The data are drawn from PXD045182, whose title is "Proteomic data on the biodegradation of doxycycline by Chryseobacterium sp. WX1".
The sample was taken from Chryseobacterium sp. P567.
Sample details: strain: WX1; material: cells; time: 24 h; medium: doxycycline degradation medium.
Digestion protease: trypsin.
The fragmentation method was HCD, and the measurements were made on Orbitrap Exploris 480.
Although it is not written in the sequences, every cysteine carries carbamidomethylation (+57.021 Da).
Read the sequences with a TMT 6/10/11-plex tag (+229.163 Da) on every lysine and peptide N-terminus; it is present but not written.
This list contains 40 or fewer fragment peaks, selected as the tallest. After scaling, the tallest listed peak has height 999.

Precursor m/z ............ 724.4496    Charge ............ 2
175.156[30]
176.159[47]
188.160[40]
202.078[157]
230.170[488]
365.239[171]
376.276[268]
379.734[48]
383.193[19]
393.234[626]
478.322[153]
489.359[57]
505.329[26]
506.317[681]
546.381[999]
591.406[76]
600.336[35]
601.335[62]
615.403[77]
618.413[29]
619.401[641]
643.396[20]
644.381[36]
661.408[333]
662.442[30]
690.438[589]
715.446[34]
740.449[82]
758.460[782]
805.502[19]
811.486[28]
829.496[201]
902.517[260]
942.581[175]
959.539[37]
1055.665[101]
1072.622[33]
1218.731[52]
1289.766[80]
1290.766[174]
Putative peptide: YIIAPN(deam)GIK
Posterior probability: 99%
Close rivals: n/a
Modified residues: deamidation on N6; Formula: C63[13C]8H116N12[15N]2O17; Precursor mass error: -0.4 ppm; Matched intensity: 88%; Cleavages seen: 8 of 8; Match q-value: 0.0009; Neutral mass: 1446.885 Da
Matched peaks:
* 546.381 = y3
* 758.460 = y5
* 506.317 = b2
* 619.401 = b3
* 393.234 = b1
* 690.438 = b4
* 230.170 = tag ion
* 661.408 = y4
* 376.276 = y1
* 902.517 = b6
* 829.496 = y6
* 942.581 = y7
* 365.239 = a1
* 478.322 = a2
* 1055.665 = y8
* 591.406 = a3
* 489.359 = y2
* 379.734 = y5++
* 959.539 = b7
* 644.381 = y4-NH3
* 715.446 = p-H2O++
* 1072.622 = b8
* 662.442 = a4
* 643.396 = y4-H2O
* 383.193 = int PN(deam)GI